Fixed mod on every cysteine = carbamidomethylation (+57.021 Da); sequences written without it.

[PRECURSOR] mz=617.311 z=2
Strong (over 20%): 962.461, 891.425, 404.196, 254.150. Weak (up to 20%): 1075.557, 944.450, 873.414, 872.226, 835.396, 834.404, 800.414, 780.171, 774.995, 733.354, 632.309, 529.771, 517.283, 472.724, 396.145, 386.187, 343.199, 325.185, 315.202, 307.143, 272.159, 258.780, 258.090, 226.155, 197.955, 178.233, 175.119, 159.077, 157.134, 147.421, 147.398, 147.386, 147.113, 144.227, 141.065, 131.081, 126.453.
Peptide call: GTIAGTTDLPCK
Chance of being right: 99%
PTMs: only the fixed ones | Share of listed intensity explained: 90% | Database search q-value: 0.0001 | Source protein: Glycerol-3-phosphate dehydrogenase (LOC113493170, A0A7E5VEY1) | Species: Trichoplusia ni | Neutral mass: 1232.607 Da | Order taken from the database: G1-T2
Annotated peaks: a2 (131.081), b2-H2O (141.065), y1 (147.113), b2 (159.077), b3-H2O (254.150), internal-PC (258.090), b3 (272.159), y2 (307.143), a4 (315.202), b4-H2O (325.185), b4 (343.199), y3-H2O (386.187), y3 (404.196), y9-H2O(2+) (472.724), y4 (517.283), y5 (632.309), y6 (733.354), y7 (834.404), y8-H2O (873.414), y8 (891.425), y9-H2O (944.450), y9 (962.461)

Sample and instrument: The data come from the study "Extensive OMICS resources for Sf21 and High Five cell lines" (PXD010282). The study covers Spodoptera frugiperda and Trichoplusia ni. The protease here was trypsin. Processing: isotope clusters collapsed and converted to charge 1; other peaks left as measured.